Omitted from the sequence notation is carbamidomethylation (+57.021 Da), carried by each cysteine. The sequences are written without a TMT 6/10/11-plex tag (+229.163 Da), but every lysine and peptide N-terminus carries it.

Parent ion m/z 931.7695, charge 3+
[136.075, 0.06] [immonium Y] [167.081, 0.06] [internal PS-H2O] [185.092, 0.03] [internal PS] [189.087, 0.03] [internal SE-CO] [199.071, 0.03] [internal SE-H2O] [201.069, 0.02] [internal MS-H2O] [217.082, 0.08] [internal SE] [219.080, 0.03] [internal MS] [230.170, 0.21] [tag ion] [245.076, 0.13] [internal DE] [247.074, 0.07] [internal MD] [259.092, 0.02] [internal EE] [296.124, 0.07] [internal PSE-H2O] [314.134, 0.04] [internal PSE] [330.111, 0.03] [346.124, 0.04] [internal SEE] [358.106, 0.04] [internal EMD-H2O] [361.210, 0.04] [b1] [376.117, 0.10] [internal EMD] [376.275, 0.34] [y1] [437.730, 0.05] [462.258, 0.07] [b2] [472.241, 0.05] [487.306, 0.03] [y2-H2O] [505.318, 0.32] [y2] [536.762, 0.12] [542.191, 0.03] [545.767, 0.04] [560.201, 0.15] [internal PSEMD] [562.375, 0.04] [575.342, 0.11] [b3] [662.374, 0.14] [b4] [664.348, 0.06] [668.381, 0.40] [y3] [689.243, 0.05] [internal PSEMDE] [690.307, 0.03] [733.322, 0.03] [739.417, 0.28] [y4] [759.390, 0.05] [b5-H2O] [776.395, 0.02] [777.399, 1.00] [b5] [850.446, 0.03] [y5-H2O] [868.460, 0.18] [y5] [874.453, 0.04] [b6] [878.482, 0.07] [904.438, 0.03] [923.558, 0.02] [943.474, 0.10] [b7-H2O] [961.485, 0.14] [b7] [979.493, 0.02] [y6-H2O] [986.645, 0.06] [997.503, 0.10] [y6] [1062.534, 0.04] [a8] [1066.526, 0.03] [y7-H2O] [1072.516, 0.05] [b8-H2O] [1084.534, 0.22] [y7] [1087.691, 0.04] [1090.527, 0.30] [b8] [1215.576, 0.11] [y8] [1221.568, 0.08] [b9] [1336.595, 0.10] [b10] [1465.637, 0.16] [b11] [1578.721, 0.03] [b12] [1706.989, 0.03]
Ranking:
- MTLSDPSEMDELMSEEAYEK (confidence 0.99)
Modified residues: only the fixed ones
Chemical formula: C112[13C]8H191N23[15N]2O44S3
Mass error: +0.7 ppm
Share of listed intensity explained: 88%
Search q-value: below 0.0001
Precursor neutral mass: 2792.287 Da
Residues the ladder does not order: none
Likely also present: FASEITPITISVK (2+), giving 562.375 -> y3, 664.348 -> b4, 878.482 -> b6, 986.645 -> y7, 1087.691 -> y8

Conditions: Sample organism: Mus musculus. Sample details: strain: C57BL/6N; sex: male and female mixed in TMT set. The digest was prepared with trypsin. The instrument in this experiment was Orbitrap Exploris 240; ions were fragmented by HCD.